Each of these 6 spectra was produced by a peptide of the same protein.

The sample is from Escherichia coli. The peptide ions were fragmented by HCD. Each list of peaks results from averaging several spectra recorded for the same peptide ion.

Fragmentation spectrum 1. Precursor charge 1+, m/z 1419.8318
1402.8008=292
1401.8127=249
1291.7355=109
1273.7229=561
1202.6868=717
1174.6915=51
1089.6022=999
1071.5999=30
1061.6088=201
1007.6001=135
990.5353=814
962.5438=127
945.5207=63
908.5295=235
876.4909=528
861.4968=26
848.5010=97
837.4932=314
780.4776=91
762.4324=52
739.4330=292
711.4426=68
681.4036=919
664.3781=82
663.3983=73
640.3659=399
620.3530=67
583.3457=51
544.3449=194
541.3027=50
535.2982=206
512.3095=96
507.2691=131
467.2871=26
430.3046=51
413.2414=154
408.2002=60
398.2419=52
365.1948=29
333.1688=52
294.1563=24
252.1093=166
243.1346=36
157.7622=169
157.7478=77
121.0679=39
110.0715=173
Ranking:
#1 AVLEVAGVHNVLAK (secure, 99%)
Peak assignments:
* 1089.6022 = b11
* 681.4036 = y6
* 990.5353 = b10
* 1202.6868 = b12
* 1273.7229 = b13
* 876.4909 = b9
* 640.3659 = b7
* 837.4932 = y8
* 739.4330 = b8
* 1402.8008 = precursor-NH3
* 1401.8127 = precursor-H2O
* 908.5295 = y9
* 1061.6088 = a11
* 544.3449 = y5
* 110.0715 = imm H
* 252.1093 = internal HN
* 413.2414 = b4
* 1007.6001 = y10
* 962.5438 = a10
* 848.5010 = a9
* 512.3095 = b5
* 780.4776 = y7
* 711.4426 = a8
* 408.2002 = internal GVHN
* 398.2419 = internal NVLA
* 1174.6915 = a12
* 430.3046 = y4
* 583.3457 = b6
* 243.1346 = internal LE
* 1071.5999 = b11-H2O
* 365.1948 = internal AGVH
* 294.1563 = internal GVH

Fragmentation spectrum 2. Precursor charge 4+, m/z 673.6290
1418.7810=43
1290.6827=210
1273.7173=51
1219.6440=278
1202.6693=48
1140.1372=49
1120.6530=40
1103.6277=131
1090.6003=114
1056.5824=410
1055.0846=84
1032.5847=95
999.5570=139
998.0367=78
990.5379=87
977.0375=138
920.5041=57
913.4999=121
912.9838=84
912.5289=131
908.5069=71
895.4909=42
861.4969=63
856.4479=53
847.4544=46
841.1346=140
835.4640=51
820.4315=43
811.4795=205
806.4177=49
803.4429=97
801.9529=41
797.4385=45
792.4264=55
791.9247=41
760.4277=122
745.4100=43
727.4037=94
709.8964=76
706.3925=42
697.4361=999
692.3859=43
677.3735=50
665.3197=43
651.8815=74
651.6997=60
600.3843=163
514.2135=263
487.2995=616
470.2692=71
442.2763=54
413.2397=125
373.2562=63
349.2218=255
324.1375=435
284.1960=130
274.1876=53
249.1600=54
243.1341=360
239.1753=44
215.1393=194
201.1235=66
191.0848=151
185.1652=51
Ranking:
#1 AVLEVAGVHNVLAKAYGSTNPINVVR (secure, 99%)
Peak assignments:
* 697.4361 = y6
* 487.2995 = y4
* 1056.5824 = y10
* 243.1341 = internal LE
* 1219.6440 = y11
* 349.2218 = y6^2
* 1290.6827 = y12
* 811.4795 = y7
* 215.1393 = internal LE-CO
* 600.3843 = y5
* 841.1346 = y24^3
* 999.5570 = y9
* 977.0375 = y18^2
* 912.5289 = y8
* 284.1960 = b3
* 413.2397 = b4
* 760.4277 = y22^3
* 1090.6003 = y21^2
* 803.4429 = y23^3
* 727.4037 = y21^3
* 990.5379 = b10
* 1055.0846 = y20^2
* 998.0367 = b20^2
* 709.8964 = y13^2
* 470.2692 = y4-NH3
* 908.5069 = y17^2
* 373.2562 = y3
* 651.6997 = y18^3
* 274.1876 = y2
* 1273.7173 = b13
* 1140.1372 = y22^2
* 1418.7810 = y13
* 745.4100 = y14^2
* 801.9529 = y15^2

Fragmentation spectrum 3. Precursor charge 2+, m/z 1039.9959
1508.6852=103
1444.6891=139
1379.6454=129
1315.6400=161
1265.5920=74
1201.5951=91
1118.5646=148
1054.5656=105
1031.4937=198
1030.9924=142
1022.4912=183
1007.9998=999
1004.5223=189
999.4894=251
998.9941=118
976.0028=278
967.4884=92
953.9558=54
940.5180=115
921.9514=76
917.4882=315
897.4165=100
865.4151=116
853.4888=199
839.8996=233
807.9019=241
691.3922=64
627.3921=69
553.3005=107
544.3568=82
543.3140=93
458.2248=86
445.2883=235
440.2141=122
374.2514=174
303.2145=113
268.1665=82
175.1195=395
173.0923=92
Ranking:
#1 ATIDGLENM(ox)NSPEM(ox)VAAKR (secure, 99%)
Peak assignments:
* 1007.9998 = precursor-CH4SO^2
* 175.1195 = y1
* 917.4882 = y8
* 807.9019 = y15-CH4SO^2
* 445.2883 = y4
* 839.8996 = y15^2
* 853.4888 = y8-CH4SO
* 1031.4937 = precursor-NH3^2
* 1004.5223 = y9
* 374.2514 = y3
* 1315.6400 = y12-CH4SO
* 1118.5646 = y10
* 1030.9924 = precursor-H2O^2
* 1444.6891 = y13-CH4SO
* 1379.6454 = y12
* 440.2141 = b5-H2O
* 865.4151 = y16-CH4SO^2
* 940.5180 = y9-CH4SO
* 303.2145 = y2
* 553.3005 = b6-H2O
* 1054.5656 = y10-CH4SO
* 1508.6852 = y13
* 897.4165 = y16^2
* 173.0923 = b2
* 1201.5951 = y11-CH4SO
* 458.2248 = b5
* 268.1665 = b3-H2O
* 544.3568 = y5
* 921.9514 = y17-CH4SO^2
* 1265.5920 = y11
* 627.3921 = y6-CH4SO
* 691.3922 = y6
* 953.9558 = y17^2

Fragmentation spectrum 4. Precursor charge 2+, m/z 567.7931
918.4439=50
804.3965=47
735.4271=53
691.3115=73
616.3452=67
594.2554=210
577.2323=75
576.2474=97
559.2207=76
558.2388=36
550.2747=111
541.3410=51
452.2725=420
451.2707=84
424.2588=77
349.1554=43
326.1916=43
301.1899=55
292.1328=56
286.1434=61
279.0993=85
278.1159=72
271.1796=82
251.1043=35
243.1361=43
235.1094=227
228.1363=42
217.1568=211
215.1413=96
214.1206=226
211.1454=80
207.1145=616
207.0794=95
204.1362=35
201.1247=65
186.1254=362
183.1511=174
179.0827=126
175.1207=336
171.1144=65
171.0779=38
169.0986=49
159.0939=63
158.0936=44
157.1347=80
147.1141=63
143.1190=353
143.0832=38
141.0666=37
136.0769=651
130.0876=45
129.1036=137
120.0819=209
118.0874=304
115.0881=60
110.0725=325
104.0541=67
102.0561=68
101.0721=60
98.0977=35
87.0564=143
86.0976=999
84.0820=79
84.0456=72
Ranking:
#1 AYGSTNPINVV (secure, 99%)
Peak assignments:
* 86.0976 = imm L/I
* 136.0769 = imm Y
* 207.1145 = a2
* 186.1254 = internal NV-CO
* 118.0874 = y1
* 235.1094 = b2
* 214.1206 = internal NV
* 217.1568 = y2
* 594.2554 = b6
* 183.1511 = internal PI-CO
* 87.0564 = imm N
* 576.2474 = b6-H2O
* 211.1454 = internal PI
* 424.2588 = internal PINV
* 577.2323 = b6-NH3
* 691.3115 = b7
* 292.1328 = b3
* 541.3410 = y5
* 918.4439 = b9
* 804.3965 = b8
* 228.1363 = internal IN

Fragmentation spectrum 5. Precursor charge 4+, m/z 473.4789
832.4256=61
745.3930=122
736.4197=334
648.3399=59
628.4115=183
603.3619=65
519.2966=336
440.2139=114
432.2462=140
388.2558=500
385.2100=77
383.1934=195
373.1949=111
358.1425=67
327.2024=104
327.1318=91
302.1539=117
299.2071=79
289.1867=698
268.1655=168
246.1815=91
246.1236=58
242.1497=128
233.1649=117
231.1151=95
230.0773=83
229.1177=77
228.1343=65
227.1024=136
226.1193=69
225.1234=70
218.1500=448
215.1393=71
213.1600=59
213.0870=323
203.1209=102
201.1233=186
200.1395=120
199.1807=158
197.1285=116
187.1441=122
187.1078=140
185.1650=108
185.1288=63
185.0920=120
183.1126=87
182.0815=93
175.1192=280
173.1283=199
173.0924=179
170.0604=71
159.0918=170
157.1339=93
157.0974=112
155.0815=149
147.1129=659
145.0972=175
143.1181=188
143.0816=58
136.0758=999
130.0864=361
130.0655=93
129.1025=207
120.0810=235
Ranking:
#1 ATIDGLENMNSPEMVAAK (secure, 99%)
Peak assignments:
* 289.1867 = y3
* 147.1129 = y1
* 388.2558 = y4
* 218.1500 = y2
* 130.0864 = y1-NH3
* 519.2966 = y5
* 129.1025 = y1-H2O
* 383.1934 = b4-H2O
* 201.1233 = y2-NH3
* 173.0924 = b2
* 145.0972 = y3^2
* 268.1655 = b3-H2O
* 155.0815 = b2-H2O
* 227.1024 = internal PE
* 242.1497 = internal VAA
* 745.3930 = y7
* 187.1441 = internal TI-CO
* 200.1395 = y2-H2O
* 185.0920 = internal SP
* 302.1539 = internal MVA
* 197.1285 = internal TI-H2O
* 440.2139 = b5-H2O
* 157.0974 = internal SP-CO
* 373.1949 = internal MVAA
* 203.1209 = internal MV-CO
* 231.1151 = internal MV
* 229.1177 = internal ID
* 215.1393 = internal TI
* 358.1425 = internal PEM
* 832.4256 = y8
* 648.3399 = y6
* 143.0816 = internal AA

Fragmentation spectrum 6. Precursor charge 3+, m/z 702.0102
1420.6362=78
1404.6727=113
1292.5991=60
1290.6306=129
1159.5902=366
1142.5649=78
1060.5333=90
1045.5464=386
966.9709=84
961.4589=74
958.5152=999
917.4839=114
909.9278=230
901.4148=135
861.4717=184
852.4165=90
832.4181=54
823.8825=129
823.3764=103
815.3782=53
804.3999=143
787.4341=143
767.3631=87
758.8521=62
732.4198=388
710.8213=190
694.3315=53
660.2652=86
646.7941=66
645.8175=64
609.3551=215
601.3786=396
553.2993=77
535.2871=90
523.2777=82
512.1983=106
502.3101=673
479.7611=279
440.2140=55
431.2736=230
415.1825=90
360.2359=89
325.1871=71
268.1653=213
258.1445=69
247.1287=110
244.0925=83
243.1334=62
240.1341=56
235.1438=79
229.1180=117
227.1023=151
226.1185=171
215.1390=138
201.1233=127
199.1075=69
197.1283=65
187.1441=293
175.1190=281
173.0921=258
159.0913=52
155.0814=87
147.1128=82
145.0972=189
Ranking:
#1 ATIDGLENMNSPEMVAAKRG (secure, 99%)
Peak assignments:
* 958.5152 = y9
* 502.3101 = y5
* 601.3786 = y6
* 732.4198 = y7
* 1045.5464 = y10
* 1159.5902 = y11
* 187.1441 = internal TI-CO
* 479.7611 = y9^2
* 173.0921 = b2
* 431.2736 = y4
* 909.9278 = y17^2
* 268.1653 = b3-H2O
* 145.0972 = a2
* 227.1023 = internal PE
* 215.1390 = internal TI
* 901.4148 = y17-NH3^2
* 1290.6306 = y12
* 201.1233 = internal ID-CO
* 229.1180 = internal ID
* 1404.6727 = y13
* 415.1825 = internal DGLE
* 852.4165 = y16^2
* 360.2359 = y3
* 155.0814 = b2-H2O
* 767.3631 = y14^2
* 244.0925 = internal EN
* 523.2777 = y10^2
* 1142.5649 = y11-NH3
* 553.2993 = b6-H2O
* 199.1075 = internal PE-CO
* 197.1283 = internal TI-H2O
* 645.8175 = y12^2
* 758.8521 = y14-NH3^2
* 243.1334 = internal LE
* 440.2140 = b5-H2O
* 694.3315 = y13-NH3^2

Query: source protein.
Small ribosomal subunit protein uS5 (rpsE, P0A7W1).

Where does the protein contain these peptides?
AVLEVAGVHNVLAK (113-126), AVLEVAGVHNVLAKAYGSTNPINVVR (113-138), AYGSTNPINVV (127-137), ATIDGLENMNSPEMVAAK (139-156), ATIDGLENMNSPEMVAAKR (139-157), ATIDGLENMNSPEMVAAKRG (139-158).

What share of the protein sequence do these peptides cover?
46 of 167 residues, which is 28%.